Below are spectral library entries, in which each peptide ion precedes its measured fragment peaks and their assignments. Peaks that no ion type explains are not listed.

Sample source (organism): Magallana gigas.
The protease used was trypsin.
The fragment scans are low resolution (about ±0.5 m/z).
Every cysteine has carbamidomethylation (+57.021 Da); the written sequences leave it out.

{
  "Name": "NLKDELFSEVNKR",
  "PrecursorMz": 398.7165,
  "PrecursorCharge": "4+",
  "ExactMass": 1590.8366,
  "msms": [[200.17, 5, "a2"], [228.09, 2, "b2"], [294.09, 14, "y7+++"], [357.35, 9, "b6++"], [366.92, 17, "y6++"], [440.45, 100, "y7++"], [455.78, 47, "y11+++"], [493.62, 40, "y12+++"], [496.91, 11, "y8++"], [583.28, 7, "b5-NH3"], [584.30, 2, "b5-NH3 M+1"], [600.32, 9, "b5"], [601.33, 2, "b5 M+1"], [618.94, 3, "y10++"], [713.41, 2, "b6"]]
}
Probability correct: 99%

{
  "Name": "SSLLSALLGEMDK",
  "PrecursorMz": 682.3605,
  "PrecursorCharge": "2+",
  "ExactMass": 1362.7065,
  "msms": [[270.24, 7, "b3-H2O"], [393.34, 10, "y3"], [401.33, 9, "b4"], [522.25, 26, "y4"], [523.30, 9, "y4 M+1"], [541.32, 8, "b6-H2O"], [559.38, 10, "b6"], [579.25, 100, "y5"], [580.31, 19, "y5 M+1"], [595.58, 10, "y11++"], [654.38, 14, "b7-H2O"], [672.47, 21, "b7"], [673.53, 32, "prec-H2O++"], [692.35, 30, "y6"], [693.35, 9, "y6 M+1"], [767.48, 27, "b8-H2O"], [768.47, 7, "b8-H2O M+1"], [785.51, 44, "b8"], [786.56, 15, "b8 M+1"], [805.45, 19, "y7"], [806.44, 10, "y7 M+1"], [824.59, 6, "b9-H2O"], [842.48, 15, "b9"], [843.56, 9, "b9 M+1"], [876.48, 15, "y8"], [877.59, 8, "y8 M+1"], [963.47, 37, "y9"], [964.52, 15, "y9 M+1"], [971.53, 10, "b10"], [1076.54, 11, "y10"], [1077.56, 6, "y10 M+1"]]
}
Probability correct: 99%

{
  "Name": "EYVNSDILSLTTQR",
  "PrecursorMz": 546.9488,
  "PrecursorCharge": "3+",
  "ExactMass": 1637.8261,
  "msms": [[353.34, 22, "y6++"], [374.25, 25, "b3-H2O"], [404.31, 48, "y3"], [468.01, 20, "b8++"], [502.31, 29, "b9-H2O++"], [505.29, 100, "y4"], [511.34, 52, "b9++"], [567.54, 18, "y10++"], [609.48, 29, "b11-H2O++"], [615.52, 39, "y11-H2O++"], [618.39, 73, "y5"], [624.43, 33, "y11++"], [659.95, 26, "b12-H2O++"], [705.33, 43, "y6"], [821.35, 23, "b7"]]
}
Probability correct: 99%

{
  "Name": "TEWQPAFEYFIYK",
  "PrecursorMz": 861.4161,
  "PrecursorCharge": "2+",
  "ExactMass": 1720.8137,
  "msms": [[417.28, 6, "b3"], [528.25, 3, "b4-NH3"], [545.24, 11, "b4"], [546.28, 2, "b4 M+1"], [570.34, 3, "y4"], [644.45, 4, "y10-H2O++"], [733.44, 4, "y5"], [746.59, 22, "y11++"], [989.39, 2, "b8"], [1009.54, 5, "y7"], [1010.71, 2, "y7 M+1"], [1080.54, 4, "y8"], [1177.62, 100, "y9"], [1178.61, 48, "y9 M+1"], [1305.66, 8, "y10"], [1306.68, 4, "y10 M+1"], [1412.65, 2, "b11"], [1491.74, 3, "y11"], [1492.83, 2, "y11 M+1"]]
}
Probability correct: 99%